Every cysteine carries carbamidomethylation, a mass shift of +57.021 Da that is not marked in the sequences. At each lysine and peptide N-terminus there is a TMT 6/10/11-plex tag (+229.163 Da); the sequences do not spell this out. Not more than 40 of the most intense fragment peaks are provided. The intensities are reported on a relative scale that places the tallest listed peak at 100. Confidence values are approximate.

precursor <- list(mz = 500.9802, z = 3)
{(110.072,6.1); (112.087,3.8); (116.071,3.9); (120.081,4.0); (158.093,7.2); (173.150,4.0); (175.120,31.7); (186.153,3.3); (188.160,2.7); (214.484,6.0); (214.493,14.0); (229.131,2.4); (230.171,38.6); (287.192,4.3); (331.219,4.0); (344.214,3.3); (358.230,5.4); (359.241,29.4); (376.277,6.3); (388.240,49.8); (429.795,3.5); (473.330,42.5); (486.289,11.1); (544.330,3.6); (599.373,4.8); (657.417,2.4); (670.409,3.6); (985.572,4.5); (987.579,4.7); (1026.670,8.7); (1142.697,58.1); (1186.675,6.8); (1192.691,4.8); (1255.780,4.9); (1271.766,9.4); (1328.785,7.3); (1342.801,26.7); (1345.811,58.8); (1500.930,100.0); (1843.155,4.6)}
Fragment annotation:
ion	m/z
immonium R-NH3	112.087
y1-NH3+	158.093
y1+	175.120
y2-NH3+	229.131
tag ion	230.171
b1+	287.192
b2+	358.230
y3+	359.241
b3+	486.289
internal AKD	544.330
b4+	599.373
internal LAKD	657.417
b5+	670.409
b7+	1142.697
b8+	1255.780
precursor+	1500.930
Assignment: GAQLAKDIAR (0.99)
Molecular formula: C60[13C]8H119N17[15N]2O18; Share of listed intensity explained: 52%; Protein match: U2 small nuclear ribonucleoprotein A' (SNRPA1, P09661); Position in protein: 167-176; Taxon: Homo sapiens; Neutral mass: 1499.919 Da; Residues the ladder does not order: K6-D7

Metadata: The sample is from Homo sapiens. The sample: strain: iPSC line with NKX2-1 GFP and SFTPC tdTomato reporters; material: iPSC-derived alveolar epithelial type 2 cells; genotype: doxycycline-inducible KRAS G12D in AAVS1; extract: whole proteome; tmt mix: doxycycline vs vehicle. Cleaved with trypsin. The peptides were measured on Q Exactive HF-X. Fragment peaks have been charge-reduced to 1+ wherever their charge could be determined.